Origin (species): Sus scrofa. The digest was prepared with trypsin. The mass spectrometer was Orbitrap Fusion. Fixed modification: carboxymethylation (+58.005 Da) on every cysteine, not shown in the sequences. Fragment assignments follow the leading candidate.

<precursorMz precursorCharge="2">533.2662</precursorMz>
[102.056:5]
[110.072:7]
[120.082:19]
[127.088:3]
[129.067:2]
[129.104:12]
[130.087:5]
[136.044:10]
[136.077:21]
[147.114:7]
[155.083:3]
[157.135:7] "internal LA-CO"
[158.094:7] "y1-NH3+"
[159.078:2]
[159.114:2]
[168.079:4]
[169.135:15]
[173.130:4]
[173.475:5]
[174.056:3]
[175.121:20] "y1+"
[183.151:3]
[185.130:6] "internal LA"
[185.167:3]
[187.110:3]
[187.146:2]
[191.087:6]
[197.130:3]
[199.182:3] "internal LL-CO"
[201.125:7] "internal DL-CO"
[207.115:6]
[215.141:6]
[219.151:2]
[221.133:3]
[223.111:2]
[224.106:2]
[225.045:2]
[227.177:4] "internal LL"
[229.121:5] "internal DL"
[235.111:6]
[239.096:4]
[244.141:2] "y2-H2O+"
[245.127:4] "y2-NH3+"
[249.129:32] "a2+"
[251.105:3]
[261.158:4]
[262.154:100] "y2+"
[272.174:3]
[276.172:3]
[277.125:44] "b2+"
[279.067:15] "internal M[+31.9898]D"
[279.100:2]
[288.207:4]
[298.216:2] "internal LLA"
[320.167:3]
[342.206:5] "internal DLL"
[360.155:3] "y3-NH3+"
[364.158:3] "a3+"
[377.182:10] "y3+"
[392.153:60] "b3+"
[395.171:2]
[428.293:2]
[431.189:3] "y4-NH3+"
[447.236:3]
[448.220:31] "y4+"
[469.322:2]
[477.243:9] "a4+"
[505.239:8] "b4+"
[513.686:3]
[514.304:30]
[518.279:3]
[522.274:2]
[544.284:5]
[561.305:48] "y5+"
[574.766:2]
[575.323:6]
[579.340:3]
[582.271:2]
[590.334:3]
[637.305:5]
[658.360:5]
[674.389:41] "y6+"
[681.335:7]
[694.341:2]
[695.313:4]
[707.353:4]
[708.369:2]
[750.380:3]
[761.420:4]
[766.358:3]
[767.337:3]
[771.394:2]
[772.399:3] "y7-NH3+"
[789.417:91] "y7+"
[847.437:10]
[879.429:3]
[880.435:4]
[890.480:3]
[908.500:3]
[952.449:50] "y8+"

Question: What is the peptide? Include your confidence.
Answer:
1. LM[+31.9898]DLLADSR (90%)